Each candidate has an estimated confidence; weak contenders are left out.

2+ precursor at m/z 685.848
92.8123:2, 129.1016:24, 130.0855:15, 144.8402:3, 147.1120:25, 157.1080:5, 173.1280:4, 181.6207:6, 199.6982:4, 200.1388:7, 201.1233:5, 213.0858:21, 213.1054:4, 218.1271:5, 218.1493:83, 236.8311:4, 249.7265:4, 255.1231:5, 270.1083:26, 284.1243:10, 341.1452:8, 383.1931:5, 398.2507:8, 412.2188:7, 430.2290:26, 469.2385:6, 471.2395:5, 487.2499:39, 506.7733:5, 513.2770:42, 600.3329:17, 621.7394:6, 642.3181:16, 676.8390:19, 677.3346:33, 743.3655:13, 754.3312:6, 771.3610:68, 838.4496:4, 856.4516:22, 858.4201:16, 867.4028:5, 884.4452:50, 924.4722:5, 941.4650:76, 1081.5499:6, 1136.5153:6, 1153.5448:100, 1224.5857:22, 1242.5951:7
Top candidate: RAAVDEELGPDAK
Conf.: secure, 99%
Modified residues: none
Formula: C57H95N17O22
Bonds covered: 8 of 12
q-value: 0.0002
Precursor neutral mass: 1369.681 Da
Order taken from the database: R1-V4, P10-D11
Fragment annotation: 129.1016 y1-H2O, 130.0855 y1-NH3, 147.1120 y1, 200.1388 y2-H2O, 201.1233 y2-NH3, 213.0858 internal PD, 218.1493 y2, 270.1083 internal GPD, 284.1243 internal PDA, 341.1452 internal GPDA, 383.1931 internal LGPD, 398.2507 b4, 412.2188 y4-H2O, 430.2290 y4, 469.2385 y5-H2O, 471.2395 b9++, 487.2499 y5, 513.2770 b5, 600.3329 y6, 642.3181 b6, 676.8390 parent-H2O++, 677.3346 parent-NH3++, 743.3655 a7, 754.3312 b7-NH3, 771.3610 b7, 856.4516 a8, 858.4201 y8, 884.4452 b8, 941.4650 b9, 1136.5153 b11-NH3, 1153.5448 b11, 1224.5857 b12

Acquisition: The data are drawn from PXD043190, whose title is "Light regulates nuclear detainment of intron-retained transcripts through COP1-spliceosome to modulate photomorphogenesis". In terms of species, the sample is from Arabidopsis thaliana. Sample details: genotype: DCS3 overexpression (HA tag); treatment: immunoprecipitation bait DCS3 (HA tag). Proteins were subjected to digestion with trypsin. How were the spectra acquired? On Orbitrap Fusion, using HCD.